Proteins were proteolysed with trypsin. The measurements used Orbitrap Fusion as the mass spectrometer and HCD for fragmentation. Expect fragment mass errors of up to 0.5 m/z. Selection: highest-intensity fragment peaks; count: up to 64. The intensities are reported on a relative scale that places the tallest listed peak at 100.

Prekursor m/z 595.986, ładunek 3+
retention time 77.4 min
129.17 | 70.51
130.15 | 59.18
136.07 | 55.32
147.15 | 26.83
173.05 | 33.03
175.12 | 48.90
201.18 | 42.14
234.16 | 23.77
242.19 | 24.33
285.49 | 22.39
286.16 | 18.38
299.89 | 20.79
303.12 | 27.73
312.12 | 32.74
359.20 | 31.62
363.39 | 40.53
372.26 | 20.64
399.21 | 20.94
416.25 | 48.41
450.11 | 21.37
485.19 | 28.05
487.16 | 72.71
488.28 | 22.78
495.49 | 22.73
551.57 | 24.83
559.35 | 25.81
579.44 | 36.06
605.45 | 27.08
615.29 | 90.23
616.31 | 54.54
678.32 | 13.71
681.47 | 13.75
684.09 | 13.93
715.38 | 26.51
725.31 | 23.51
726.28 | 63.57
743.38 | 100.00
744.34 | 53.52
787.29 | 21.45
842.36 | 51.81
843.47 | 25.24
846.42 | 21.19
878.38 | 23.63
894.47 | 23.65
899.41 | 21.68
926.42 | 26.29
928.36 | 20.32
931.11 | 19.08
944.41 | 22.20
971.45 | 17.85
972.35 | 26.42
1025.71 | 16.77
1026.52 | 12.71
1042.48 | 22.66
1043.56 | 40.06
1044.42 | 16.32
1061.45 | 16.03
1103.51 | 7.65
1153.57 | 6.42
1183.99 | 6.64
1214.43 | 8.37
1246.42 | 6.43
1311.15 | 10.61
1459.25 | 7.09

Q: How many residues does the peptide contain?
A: A total of 16 residues.

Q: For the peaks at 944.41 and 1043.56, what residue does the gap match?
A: The peaks are 99.15 apart, matching valine (V) with residue mass 99.07.

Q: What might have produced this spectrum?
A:
#1 QSLSSLQAEVQQALQR 0.99

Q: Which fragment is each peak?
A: 175.12 = y1, 286.16 = y2-NH3, 303.12 = y2, 312.12 = b3-NH3, 372.26 = y6²⁺, 416.25 = y3, 485.19 = b5-H2O, 487.16 = y4, 488.28 = y4+i, 615.29 = y5, 725.31 = y6-H2O, 726.28 = b7-H2O or y6-NH3, 743.38 = y6, 842.36 = y7, 843.47 = y7+i, 926.42 = b9-H2O, 944.41 = b9, 971.45 = y8, 1042.48 = y9, 1043.56 = b10, 1044.42 = b10+i

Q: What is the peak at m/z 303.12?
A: The signal at m/z 303.12 corresponds to y2, namely the last 2 residues (QR), charge 1+.

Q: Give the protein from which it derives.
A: Nucleoprotein TPR (tpr, Q5EE04), residues 713 to 728 (shared; other genes: 2).